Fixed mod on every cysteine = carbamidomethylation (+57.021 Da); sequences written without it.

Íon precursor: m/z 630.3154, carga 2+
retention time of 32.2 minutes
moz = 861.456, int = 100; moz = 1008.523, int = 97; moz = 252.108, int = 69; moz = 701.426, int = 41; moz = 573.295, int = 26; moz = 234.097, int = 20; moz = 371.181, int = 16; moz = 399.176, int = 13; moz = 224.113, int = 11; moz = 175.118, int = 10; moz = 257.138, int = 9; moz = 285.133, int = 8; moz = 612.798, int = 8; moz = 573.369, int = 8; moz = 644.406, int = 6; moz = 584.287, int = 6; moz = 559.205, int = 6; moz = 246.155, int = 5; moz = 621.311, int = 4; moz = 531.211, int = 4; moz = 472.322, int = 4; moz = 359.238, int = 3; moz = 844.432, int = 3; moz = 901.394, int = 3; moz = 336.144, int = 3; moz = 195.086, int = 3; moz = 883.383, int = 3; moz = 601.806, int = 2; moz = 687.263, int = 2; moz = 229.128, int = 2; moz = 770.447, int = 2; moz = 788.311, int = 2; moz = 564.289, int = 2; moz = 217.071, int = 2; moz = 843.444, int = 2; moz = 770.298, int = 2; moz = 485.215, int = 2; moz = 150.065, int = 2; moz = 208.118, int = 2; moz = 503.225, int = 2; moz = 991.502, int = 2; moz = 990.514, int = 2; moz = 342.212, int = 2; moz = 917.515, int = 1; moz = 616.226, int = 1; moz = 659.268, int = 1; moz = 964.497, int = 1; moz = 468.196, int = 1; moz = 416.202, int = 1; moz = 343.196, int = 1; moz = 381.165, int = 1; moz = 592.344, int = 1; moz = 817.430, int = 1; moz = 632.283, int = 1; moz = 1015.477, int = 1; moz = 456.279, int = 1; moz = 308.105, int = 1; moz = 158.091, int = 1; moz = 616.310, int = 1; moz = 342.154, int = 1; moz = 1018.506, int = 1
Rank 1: GGHFCGATLIAR [very strong, 99%]
Chemical formula: C54H86N18O15S
Mass error: -6.2 ppm
Cleavages seen: 11 of 11
Neutral mass: 1258.616 Da
Residues the ladder does not order: none
Fragment matches:
175.118: y1
246.155: y2
359.238: y3
472.322: y4
573.369: y5
644.406: y6
701.426: y7
861.456: y8
1008.523: y9
573.295: y10^2+
601.806: y11^2+
252.108: b3
399.176: b4
559.205: b5
616.226: b6
687.263: b7
788.311: b8
901.394: b9
158.091: y1-NH3
229.128: y2-NH3
342.212: y3-NH3
843.444: y8-H2O
844.432: y8-NH3
990.514: y9-H2O
991.502: y9-NH3
564.289: y10-H2O^2+
234.097: b3-H2O
381.165: b4-H2O
770.298: b8-H2O
883.383: b9-H2O
224.113: a3
371.181: a4
531.211: a5
659.268: a7
621.311: parent-H2O^2+
195.086: internal GH
257.138: internal HF-CO
285.133: internal HF
308.105: internal FC
342.154: internal GHF
343.196: internal GATL

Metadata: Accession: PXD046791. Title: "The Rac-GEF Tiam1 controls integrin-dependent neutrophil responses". The specimen is from Mus musculus. Sample conditions: material: neutrophils; treatment: fMLP; bait GST-Rac1-G15A; extract: GST-Rac1-G15A pull-down, high-pH reversed-phase fractions. Proteins were cut into peptides with trypsin. Run on Orbitrap Fusion Lumos, fragmented with HCD.